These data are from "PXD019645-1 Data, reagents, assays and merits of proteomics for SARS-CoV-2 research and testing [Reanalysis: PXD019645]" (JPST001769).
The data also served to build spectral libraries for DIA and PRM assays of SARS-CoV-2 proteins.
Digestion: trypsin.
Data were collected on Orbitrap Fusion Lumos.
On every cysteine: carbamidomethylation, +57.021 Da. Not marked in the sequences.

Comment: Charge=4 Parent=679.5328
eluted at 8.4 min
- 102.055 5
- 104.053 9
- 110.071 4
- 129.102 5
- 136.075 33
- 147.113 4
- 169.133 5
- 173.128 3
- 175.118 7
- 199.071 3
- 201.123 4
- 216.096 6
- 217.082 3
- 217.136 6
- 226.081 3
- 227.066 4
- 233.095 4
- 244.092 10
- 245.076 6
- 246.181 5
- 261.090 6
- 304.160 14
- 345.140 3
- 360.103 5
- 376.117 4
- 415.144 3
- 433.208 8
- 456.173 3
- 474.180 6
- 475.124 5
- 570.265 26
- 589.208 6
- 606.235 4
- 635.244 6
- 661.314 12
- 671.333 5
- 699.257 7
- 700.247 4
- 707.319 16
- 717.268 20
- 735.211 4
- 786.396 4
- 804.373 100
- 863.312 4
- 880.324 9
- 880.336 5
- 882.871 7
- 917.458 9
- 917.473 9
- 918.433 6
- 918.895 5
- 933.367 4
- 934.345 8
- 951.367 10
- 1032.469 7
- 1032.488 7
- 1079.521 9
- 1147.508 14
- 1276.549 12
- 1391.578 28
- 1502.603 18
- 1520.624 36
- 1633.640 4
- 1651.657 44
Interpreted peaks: y1+ 175.118; y2+ 304.160; y3+ 433.208; y4+ 570.265; y5+ 707.319; y6+ 804.373; y7+ 917.458; y8+ 1032.488; y9+ 1147.508; y10+ 1276.549; y11+ 1391.578; y12+ 1520.624; y13+ 1651.657; y14++ 882.871; b2+ 244.092; b3+ 345.140; b4+ 474.180; b5+ 589.208; b6+ 717.268; b7+ 880.336; b8+ 951.367; y12-H2O+ 1502.603; y13-H2O+ 1633.640; b2-H2O+ 226.081; b2-NH3+ 227.066; b4-H2O+ 456.173; b6-H2O+ 699.257; b6-NH3+ 700.247; b7-NH3+ 863.312; b8-H2O+ 933.367; b8-NH3+ 934.345; a2+ 216.096; ED-CO internal 217.082; ME-CO internal 233.095; ED internal 245.076; ME internal 261.090; DED internal 360.103; MED internal 376.117; immonium E 102.055; immonium M 104.053; immonium H 110.071; immonium Y 136.075
What it could be:
- NETEDQYALMEDEDDLPHHEER | very high
Modified residues: none; Chemical formula: C111H163N31O47S; Calculated monoisotopic mass: 2714.1038 Da; Precursor error: -0.6 ppm; Bond coverage: 20 of 21; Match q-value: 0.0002; Neutral mass: 2714.102 Da; Order not shown by the fragments: N1-E2